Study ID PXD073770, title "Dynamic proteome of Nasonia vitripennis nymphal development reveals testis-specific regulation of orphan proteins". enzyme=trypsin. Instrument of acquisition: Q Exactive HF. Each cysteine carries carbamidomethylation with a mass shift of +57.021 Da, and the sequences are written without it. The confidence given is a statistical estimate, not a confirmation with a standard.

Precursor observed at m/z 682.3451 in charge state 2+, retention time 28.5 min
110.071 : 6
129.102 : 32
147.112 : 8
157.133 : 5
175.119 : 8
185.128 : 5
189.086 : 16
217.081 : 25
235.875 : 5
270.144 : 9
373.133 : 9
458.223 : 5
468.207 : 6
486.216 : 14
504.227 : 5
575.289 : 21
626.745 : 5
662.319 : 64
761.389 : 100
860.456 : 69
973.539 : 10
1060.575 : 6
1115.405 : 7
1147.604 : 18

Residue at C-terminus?
The residue is arginine (R).

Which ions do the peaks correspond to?
175.119 is y1+ | 575.289 is y5+ | 662.319 is y6+ | 761.389 is y7+ | 860.456 is y8+ | 973.539 is y9+ | 1060.575 is y10+ | 1147.604 is y11+ | 217.081 is b2+ | 504.227 is b5+ | 373.133 is b4-H2O+ | 486.216 is b5-H2O+ | 189.086 is a2+

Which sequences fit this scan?
SESSLVVSNANTR
Estimated probability: 0.99

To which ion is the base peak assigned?
The annotation at m/z 761.389 is y7+, which stands for the last 7 residues (VSNANTR), charge 1+.

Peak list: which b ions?
b2 and b5.

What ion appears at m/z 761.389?
What appears at m/z 761.389 is y7+, namely the last 7 residues (VSNANTR), charge 1+.

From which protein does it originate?
Translation initiation factor eIF2B subunit epsilon (100124261, A0A7M7GI76), residues 173 to 185.